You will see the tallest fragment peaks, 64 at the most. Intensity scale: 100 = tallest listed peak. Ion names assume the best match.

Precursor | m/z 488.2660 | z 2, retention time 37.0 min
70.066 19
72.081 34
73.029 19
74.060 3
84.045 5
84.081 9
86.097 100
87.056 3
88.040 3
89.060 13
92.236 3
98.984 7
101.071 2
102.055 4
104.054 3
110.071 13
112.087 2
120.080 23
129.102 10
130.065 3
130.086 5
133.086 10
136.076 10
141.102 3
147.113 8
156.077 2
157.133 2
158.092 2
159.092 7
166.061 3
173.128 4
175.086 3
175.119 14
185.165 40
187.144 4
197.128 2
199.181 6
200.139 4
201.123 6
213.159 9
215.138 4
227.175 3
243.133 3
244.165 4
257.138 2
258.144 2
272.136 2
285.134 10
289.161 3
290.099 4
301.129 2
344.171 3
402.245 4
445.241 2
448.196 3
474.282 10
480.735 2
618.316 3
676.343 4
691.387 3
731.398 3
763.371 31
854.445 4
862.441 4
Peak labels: imm L/I 86.097; a2+ 185.165; imm V 72.081; y6+ 763.371; y1+ 175.119; y3+ 474.282; b2+ 213.159; imm W 159.092; y5+ 676.343; int. SSD 290.099; y7+ 862.441; y2-NH3+ 344.171; imm D 88.040; y1-NH3+ 158.092; imm R-NH3 112.087
Peptide candidates: {"LVSSDLWR": "99%"}
Elemental formula: C44H70N12O13
Theoretical neutral mass: 974.5185 Da
Error: -1.1 ppm
Explained intensity: 50%
Bond coverage: 5 of 7
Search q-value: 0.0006
From protein: Vacuolar protein sorting 13 homolog B (VPS13B, A0A8C0SL38)
Species: Canis lupus
Measured neutral mass: 974.517 Da
Residues whose order the peaks leave open: S4-D5, L6-W7

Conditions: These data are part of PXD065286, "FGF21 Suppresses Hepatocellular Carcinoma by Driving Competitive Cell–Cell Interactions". The specimen is from Canis lupus familiaris. The sample: strain: MDCK; material: cells; genotype: FLAG-tagged ASK1 stable expression with tetracycline-inducible Scrib shRNA; extract: biotin switch, anti-FLAG immunoprecipitation of ASK1, trypsin digest. Digestion was done with trypsin. Acquired on Q Exactive.